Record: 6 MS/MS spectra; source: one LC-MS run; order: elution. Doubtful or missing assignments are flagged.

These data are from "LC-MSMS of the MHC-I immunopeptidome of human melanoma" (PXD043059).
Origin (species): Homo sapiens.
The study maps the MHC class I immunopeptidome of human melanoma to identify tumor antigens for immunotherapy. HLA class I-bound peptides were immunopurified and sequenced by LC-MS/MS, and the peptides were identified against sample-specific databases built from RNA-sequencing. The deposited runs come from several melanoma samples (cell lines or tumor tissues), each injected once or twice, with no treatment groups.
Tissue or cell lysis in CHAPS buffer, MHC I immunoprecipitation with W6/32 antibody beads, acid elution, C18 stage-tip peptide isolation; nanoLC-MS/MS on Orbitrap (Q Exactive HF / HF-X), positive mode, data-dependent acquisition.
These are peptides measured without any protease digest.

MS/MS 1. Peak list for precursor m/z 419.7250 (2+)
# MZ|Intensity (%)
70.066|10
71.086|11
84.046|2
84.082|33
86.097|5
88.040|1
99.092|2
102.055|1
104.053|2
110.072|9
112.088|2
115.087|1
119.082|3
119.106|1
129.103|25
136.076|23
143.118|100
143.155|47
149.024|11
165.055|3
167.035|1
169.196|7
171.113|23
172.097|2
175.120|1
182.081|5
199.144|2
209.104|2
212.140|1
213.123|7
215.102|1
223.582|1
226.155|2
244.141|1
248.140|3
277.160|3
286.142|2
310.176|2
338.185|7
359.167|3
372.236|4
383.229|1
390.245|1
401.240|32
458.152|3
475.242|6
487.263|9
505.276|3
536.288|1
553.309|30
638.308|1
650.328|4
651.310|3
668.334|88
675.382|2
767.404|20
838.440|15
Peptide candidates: {"AVDSKYR": "90%"}
Precursor neutral mass: 837.435 Da
Annotation: 84.08 is K-NH3 immonium | 88.04 is D immonium | 112.09 is R-NH3 immonium | 136.08 is Y immonium | 143.12 is a2 | 171.11 is b2 | 175.12 is y1 | 215.10 is internal-VD | 277.16 is y4(2+) | 286.14 is b3 | 338.19 is y2 | 536.29 is y4-NH3 | 553.31 is y4 | 650.33 is y5-H2O | 651.31 is y5-NH3 | 668.33 is y5 | 767.40 is y6 | 838.44 is p

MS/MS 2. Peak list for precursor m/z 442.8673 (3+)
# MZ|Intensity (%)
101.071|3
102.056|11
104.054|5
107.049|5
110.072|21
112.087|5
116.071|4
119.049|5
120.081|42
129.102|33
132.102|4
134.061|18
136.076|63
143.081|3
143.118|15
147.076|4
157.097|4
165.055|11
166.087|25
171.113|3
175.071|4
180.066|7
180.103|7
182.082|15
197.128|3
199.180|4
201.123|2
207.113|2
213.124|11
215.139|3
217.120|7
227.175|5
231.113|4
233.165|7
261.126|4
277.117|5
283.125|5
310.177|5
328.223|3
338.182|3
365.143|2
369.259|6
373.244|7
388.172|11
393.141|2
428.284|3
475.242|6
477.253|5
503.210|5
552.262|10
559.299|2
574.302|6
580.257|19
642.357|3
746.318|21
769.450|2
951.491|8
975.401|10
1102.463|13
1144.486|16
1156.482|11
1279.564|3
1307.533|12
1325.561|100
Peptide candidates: none found
Precursor neutral mass: 1325.580 Da

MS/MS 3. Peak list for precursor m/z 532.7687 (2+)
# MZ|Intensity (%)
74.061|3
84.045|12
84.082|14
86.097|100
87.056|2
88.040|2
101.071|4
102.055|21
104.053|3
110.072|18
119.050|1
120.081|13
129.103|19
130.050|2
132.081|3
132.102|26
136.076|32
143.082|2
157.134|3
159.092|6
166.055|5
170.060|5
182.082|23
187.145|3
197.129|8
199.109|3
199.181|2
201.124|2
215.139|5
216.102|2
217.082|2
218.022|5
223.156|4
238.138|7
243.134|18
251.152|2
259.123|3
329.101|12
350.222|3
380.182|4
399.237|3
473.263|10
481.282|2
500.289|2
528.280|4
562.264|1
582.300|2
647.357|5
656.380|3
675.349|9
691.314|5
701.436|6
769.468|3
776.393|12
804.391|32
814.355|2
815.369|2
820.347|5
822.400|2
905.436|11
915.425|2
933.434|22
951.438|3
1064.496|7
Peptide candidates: {"IEREFEEL": "98%"}
Precursor neutral mass: 1063.523 Da
Annotation: 84.05 is E-H2O immonium | 86.10 is L/I immonium | 102.06 is E immonium | 120.08 is F immonium | 132.10 is y1 | 215.14 is a2 | 243.13 is b2 | 399.24 is b3 | 528.28 is b4 | 562.26 is internal-EREF | 647.36 is a5 | 675.35 is b5 | 776.39 is a6 | 804.39 is b6 | 822.40 is y6 | 905.44 is a7 | 915.43 is b7-H2O | 933.43 is b7 | 951.44 is y7

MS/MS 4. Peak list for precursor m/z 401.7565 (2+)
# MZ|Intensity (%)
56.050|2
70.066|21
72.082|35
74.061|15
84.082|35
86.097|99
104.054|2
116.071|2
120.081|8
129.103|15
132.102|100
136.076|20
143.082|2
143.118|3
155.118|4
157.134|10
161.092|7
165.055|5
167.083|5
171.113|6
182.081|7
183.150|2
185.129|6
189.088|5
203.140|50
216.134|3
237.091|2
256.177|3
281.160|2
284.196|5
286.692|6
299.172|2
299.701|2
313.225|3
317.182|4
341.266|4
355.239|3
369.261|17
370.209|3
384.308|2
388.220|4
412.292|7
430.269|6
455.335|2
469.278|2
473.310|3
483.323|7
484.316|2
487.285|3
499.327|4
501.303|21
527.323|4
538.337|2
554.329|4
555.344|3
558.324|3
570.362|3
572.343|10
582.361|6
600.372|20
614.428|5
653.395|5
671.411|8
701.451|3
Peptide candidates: {"TSKLAVAL": "95%"}
Precursor neutral mass: 801.498 Da
Annotation: 72.08 is V immonium | 74.06 is a1 | 84.08 is K-NH3 immonium | 86.10 is L/I immonium | 132.10 is y1 | 143.12 is internal-AV-CO | 161.09 is a2 | 171.11 is internal-AV | 185.13 is y2-H2O | 189.09 is b2 | 203.14 is y2 | 216.13 is internal-SK | 284.20 is y3-H2O | 299.17 is b3-H2O | 313.23 is internal-KLA | 317.18 is b3 | 412.29 is internal-KLAV | 430.27 is b4 | 473.31 is a5 | 501.30 is b5 | 582.36 is b6-H2O | 600.37 is b6 | 614.43 is y6 | 653.40 is b7-H2O | 671.41 is b7 | 701.45 is y7

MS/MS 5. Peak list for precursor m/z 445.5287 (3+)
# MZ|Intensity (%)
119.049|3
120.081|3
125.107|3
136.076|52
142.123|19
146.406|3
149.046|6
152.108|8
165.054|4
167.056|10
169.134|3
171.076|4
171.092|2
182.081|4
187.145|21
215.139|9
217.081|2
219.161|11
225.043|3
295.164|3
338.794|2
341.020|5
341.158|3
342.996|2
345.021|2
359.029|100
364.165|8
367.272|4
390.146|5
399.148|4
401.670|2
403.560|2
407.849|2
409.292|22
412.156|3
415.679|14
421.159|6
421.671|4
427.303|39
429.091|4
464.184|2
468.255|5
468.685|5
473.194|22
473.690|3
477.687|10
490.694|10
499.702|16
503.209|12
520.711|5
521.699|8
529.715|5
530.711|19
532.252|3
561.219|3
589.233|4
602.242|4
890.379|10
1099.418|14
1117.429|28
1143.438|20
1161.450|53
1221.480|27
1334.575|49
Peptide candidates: no peptide assigned
Precursor neutral mass: 1333.564 Da

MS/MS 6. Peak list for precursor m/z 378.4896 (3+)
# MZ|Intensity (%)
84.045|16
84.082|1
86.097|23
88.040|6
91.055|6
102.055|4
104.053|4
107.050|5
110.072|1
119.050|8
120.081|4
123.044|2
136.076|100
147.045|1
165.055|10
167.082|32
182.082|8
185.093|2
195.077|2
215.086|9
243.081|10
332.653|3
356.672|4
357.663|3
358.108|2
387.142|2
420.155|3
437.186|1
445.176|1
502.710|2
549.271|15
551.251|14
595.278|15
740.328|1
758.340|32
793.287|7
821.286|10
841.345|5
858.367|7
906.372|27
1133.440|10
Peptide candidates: unassigned
Precursor neutral mass: 1132.447 Da